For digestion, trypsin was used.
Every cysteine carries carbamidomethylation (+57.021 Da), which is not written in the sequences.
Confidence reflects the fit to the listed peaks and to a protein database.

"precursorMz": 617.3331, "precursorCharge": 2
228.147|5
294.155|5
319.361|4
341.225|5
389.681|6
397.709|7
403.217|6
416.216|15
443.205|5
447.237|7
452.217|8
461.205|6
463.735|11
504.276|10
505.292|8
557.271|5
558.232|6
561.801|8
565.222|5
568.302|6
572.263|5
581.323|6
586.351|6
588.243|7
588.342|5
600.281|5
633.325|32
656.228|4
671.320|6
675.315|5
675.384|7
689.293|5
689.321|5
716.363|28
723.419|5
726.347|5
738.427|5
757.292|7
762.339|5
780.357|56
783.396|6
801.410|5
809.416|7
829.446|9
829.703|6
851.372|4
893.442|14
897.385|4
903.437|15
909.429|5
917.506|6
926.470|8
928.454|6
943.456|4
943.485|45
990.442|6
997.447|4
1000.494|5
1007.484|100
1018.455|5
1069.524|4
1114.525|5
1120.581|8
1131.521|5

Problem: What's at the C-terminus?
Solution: It is lysine (K).

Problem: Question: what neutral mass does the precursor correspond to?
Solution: Taking the proton mass 1.00728 off the m/z and then multiplying by 2 gives 1232.652 Da.

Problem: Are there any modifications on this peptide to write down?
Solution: Yes, the peptide bears oxidation on M5.

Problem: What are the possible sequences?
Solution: LLNLM(ox)EANTAK 99%

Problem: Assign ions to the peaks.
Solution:
y4-NH3+: 416.216
int(LM(ox)EA): 461.205
y5+: 504.276
y6+: 633.325
y7-CH4SO+: 716.363
y7-H2O+: 762.339
y7+: 780.357
b7-H2O+: 783.396
b7+: 801.410
y8-CH4SO+: 829.446
y8+: 893.442
y9-CH4SO+: 943.485
y9-NH3+: 990.442
y9+: 1007.484
b10-H2O+: 1069.524
y10+: 1120.581